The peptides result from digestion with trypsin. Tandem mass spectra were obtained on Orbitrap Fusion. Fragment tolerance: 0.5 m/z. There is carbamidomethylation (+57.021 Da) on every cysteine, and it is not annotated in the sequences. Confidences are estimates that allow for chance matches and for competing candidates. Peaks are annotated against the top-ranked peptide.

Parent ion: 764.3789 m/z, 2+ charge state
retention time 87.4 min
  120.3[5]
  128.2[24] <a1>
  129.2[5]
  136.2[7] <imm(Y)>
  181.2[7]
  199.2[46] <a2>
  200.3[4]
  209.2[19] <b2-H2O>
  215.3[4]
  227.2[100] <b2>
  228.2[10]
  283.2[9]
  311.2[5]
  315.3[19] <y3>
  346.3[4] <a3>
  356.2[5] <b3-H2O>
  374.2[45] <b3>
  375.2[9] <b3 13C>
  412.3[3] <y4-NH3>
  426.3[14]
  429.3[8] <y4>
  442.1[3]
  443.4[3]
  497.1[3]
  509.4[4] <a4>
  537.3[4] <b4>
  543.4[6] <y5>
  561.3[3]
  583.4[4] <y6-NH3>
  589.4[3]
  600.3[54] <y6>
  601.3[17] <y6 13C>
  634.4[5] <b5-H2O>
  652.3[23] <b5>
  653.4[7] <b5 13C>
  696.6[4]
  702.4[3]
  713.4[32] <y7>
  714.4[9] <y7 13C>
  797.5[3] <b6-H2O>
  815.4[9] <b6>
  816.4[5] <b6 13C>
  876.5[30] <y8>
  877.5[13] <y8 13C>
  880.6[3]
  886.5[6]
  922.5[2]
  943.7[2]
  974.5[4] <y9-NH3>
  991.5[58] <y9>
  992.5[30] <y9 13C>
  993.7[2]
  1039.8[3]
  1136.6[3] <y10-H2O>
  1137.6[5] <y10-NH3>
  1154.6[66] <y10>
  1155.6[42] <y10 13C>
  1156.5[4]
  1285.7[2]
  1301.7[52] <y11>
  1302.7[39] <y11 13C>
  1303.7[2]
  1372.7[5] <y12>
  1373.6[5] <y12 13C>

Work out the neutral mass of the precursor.
Take the m/z, subtract 1.00728, multiply what remains by 2, and you get 1526.743 Da.

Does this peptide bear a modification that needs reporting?
Yes. The peptide carries the following: acetylation on the N-terminus.

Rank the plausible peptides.
[Acetyl]-LAFYDYIGNNPAK
Reliability: 85%

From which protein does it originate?
Photosystem II CP47 reaction center protein (psbB, P56777), residues 309 to 321.